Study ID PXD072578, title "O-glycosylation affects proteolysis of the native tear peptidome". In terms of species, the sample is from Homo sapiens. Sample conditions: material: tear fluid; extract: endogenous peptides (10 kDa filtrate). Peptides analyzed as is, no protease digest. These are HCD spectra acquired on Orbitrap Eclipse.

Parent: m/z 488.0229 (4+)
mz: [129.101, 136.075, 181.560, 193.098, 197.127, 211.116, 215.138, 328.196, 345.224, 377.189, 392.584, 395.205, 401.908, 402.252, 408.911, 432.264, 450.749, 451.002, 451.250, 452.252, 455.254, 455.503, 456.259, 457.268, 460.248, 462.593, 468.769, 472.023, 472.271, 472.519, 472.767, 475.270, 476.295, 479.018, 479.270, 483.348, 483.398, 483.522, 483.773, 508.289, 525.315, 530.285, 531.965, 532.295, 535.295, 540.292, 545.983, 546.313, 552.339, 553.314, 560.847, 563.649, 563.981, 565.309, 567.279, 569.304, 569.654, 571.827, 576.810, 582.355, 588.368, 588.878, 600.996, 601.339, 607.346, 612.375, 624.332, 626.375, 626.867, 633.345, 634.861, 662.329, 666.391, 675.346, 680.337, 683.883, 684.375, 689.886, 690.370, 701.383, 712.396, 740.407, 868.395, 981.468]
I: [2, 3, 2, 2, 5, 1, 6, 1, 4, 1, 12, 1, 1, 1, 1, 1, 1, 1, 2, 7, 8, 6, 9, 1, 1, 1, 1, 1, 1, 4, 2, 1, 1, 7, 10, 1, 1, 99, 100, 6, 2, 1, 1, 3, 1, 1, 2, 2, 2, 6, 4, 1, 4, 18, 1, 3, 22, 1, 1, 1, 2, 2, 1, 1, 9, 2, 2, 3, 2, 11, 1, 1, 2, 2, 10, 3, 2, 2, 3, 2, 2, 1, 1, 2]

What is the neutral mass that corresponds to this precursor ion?
Computed: 1948.062 Da. Method: (m/z − 1.00728) × 4.

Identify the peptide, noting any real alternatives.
{"ELARTLKRLGMDGYRGI": "99%"}

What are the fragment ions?
prec-NH3++++ 483.773
prec-H2O++++ 483.522
y15+++ 569.654
y5 565.309
y11++ 633.345
y6 680.337
y16+++ 607.346
y4 508.289
b5-H2O 553.314
a2 215.138
y3 345.224
b10-H2O++ 560.847
b12-H2O++ 683.883
b11-H2O++ 626.375
imm. Y 136.075
y10++ 569.304
b13-H2O++ 712.396
y14+++ isotope 546.313
y12++ 689.886
b12-NH3++ 684.375
b6-H2O 666.391
y14+++ 545.983
b11-NH3++ 626.867
y11-H2O++ 624.332
y9 981.468
y13++ 740.407
y8 868.395
y3-NH3 328.196
y6-H2O 662.329
b8-NH3++ 476.295

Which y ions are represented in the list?
y3, y4, y5, y6, y8, y9, y10, y11, y12, y13, y14, y15 and y16.

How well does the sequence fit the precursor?
Since the calculated m/z is 488.0242, the error works out to -2.6 ppm.

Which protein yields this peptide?
Lysozyme C (LYZ, P61626), residues 25 to 41.